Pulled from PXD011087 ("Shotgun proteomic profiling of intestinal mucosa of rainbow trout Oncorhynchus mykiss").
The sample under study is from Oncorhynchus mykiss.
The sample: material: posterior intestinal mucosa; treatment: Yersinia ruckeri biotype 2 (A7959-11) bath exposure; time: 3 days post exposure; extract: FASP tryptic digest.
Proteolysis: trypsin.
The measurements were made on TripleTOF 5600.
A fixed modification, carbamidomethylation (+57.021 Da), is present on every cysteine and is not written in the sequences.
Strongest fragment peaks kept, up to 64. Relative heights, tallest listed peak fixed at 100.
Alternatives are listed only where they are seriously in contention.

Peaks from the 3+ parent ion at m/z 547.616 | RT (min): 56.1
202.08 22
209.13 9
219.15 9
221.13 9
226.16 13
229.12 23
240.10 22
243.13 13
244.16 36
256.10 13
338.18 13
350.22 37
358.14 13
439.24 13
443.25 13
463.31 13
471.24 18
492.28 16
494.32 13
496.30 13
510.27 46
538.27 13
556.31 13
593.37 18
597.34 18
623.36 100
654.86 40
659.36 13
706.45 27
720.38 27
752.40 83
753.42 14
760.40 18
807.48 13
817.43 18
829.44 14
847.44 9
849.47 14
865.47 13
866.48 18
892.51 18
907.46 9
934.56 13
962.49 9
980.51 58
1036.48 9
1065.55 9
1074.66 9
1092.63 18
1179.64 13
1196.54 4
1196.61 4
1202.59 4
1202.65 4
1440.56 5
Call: SNMDTGTDIIVHLPK
P(correct): 99%
Modifications: none
Calculated mass: 1639.8240 Da
Intensity explained: 21%
Order not shown by the fragments: S1-N2, G6-T7, D8-I9, V11-L13, P14-K15
Peak labels:
  244.16 y2+
  593.37 y5+
  706.45 y6+
  934.56 y8+
  1092.63 y10+
  597.34 y11++
  654.86 y12++
  720.38 y13++
  202.08 b2+